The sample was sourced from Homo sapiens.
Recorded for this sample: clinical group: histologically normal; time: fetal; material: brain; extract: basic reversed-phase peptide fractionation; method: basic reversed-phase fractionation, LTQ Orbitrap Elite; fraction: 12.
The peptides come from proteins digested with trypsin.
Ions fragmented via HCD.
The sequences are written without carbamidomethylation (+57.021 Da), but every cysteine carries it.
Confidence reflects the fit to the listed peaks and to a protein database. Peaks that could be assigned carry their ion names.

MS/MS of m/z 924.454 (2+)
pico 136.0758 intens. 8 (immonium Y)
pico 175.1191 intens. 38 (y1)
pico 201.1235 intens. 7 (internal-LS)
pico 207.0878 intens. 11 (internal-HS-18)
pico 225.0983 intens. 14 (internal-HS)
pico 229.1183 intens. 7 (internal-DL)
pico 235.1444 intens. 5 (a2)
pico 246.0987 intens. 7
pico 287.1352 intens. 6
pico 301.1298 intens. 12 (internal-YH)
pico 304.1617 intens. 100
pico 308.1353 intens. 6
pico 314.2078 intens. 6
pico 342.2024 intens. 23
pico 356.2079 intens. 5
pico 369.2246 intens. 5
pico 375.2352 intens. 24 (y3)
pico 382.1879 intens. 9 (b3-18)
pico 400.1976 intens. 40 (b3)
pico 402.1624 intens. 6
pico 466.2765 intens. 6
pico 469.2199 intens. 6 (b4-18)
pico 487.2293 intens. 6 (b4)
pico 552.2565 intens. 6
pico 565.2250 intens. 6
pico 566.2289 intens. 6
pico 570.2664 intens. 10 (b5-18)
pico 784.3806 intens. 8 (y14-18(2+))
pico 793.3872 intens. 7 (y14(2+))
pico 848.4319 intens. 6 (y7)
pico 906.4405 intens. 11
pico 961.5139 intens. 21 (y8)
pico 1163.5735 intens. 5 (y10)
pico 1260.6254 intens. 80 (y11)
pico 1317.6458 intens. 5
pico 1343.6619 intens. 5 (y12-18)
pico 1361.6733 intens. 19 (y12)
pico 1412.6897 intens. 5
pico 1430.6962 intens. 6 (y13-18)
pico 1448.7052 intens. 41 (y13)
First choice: VYHSTPSDLCVVDLSR
ID confidence: secure
Mods: only the fixed ones
Elemental formula: C79H126N22O27S
Explained intensity: 65%
Bonds covered: 9 of 15
Neutral mass: 1846.893 Da
Order not shown by the fragments: V1-Y2, S7-D8, C10-D13, L14-S15